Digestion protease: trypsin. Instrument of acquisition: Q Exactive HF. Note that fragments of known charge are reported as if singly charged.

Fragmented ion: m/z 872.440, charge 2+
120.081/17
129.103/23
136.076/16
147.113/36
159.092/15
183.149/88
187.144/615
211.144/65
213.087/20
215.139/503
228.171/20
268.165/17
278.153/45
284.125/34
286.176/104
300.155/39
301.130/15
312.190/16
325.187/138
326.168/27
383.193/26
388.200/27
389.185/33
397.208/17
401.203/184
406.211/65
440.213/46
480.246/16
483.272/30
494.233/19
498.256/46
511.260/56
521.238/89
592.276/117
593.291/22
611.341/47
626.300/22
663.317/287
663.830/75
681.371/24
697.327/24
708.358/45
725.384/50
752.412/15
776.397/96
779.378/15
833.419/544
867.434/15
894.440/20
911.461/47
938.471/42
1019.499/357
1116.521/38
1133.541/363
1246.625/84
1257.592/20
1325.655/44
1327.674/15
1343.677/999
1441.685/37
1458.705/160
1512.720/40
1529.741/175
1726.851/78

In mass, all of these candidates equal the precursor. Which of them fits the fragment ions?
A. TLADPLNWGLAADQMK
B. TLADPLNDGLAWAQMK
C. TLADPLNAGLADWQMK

Best fit: A
The matched b and y ions number 21 for A, 16 for B and 15 for C.

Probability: 99%
Peaks accounted for:
- 1343.677: y12
- 187.144: a2
- 833.419: y8
- 215.139: b2
- 1133.541: y10
- 1019.499: y9
- 663.317: y6
- 401.203: b4
- 1529.741: y14
- 1458.705: y13
- 325.187: internal PLN
- 592.276: y5
- 286.176: b3
- 776.397: y7
- 521.238: y4
- 183.149: internal PL-CO
- 1246.625: y11
- 663.830: y12-NH3++
- 211.144: internal PL
- 406.211: y3
- 725.384: b7
- 611.341: b6
- 911.461: b8
- 498.256: b5
- 440.213: internal DPLN
- 278.153: y2
- 708.358: b7-NH3
- 1512.720: y14-NH3
- 300.155: internal LAD
- 1116.521: y10-NH3
- 1441.685: y13-NH3
- 147.113: y1
- 284.125: internal ADP
- 389.185: y3-NH3
- 388.200: y3-H2O
- 383.193: b4-H2O
- 681.371: internal PLNWGL
- 129.103: y1-H2O
- 894.440: b8-NH3
- 213.087: internal DP
- 397.208: internal LADP
- 268.165: b3-H2O
- 480.246: b5-H2O
- 301.130: internal NW
- 159.092: immonium W